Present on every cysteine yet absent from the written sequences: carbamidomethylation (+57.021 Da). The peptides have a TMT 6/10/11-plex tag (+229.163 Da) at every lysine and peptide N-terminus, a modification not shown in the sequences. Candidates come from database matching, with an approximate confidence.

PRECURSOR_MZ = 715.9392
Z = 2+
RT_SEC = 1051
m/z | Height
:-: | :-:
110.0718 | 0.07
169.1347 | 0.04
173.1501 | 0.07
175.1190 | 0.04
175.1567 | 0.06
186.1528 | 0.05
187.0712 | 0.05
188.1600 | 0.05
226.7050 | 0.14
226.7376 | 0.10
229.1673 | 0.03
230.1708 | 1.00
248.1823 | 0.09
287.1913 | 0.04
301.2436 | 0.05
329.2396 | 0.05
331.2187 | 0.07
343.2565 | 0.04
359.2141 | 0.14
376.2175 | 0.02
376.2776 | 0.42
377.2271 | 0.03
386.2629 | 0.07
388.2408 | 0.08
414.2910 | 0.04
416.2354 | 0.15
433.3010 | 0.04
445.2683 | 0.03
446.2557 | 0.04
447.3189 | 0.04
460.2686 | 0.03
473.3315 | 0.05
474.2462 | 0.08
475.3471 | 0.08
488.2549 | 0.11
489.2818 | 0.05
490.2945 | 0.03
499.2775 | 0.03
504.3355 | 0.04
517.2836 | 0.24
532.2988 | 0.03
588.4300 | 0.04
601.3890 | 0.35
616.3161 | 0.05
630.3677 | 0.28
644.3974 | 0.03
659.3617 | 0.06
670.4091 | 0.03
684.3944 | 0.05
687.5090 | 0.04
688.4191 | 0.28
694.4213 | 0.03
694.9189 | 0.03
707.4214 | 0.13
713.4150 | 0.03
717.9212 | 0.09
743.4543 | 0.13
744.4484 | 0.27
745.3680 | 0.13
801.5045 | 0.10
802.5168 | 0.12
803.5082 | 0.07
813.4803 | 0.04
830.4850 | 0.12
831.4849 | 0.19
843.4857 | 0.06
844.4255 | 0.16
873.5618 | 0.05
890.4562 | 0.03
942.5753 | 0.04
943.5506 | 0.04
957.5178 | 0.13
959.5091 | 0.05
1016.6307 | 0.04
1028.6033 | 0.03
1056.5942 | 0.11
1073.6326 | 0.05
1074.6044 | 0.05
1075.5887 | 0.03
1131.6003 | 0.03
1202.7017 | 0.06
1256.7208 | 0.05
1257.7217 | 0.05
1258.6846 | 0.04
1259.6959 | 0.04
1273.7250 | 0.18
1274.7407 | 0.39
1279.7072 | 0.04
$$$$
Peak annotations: y1 (376.2776), y2 (447.3189), y3 (504.3355), y4 (601.3890), y5 (688.4191), y6 (801.5045), b1 (287.1913), b2 (416.2354), b3 (517.2836), b4 (630.3677), b5 (743.4543), b6 (830.4850), y5-H2O (670.4091), b3-H2O (499.2775), a2 (388.2408), parent-NH3 2+ (707.4214), intact tag (230.1708)
Best candidate: GETIISPGAK (prob. 0.99)
Intensity explained: 42%; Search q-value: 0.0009; Stretches of unproven order: none
Apparently also in the isolation window: EEAGEVIVK, charge 2, m/z 716.43; its peaks: y2 (475.3471), b2 (488.2549), y3 (588.4300), b4 (616.3161), b5 (745.3680), b6 (844.4255), y6 (873.5618), b7 (957.5178), b8 (1056.5942), y8 (1073.6326)

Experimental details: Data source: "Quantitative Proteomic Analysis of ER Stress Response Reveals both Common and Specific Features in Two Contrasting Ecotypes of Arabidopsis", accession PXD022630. Taxonomy: Arabidopsis thaliana. Sample details: material: whole seedlings. The sample was digested using trypsin. Fragmentation: HCD; instrument: Q Exactive.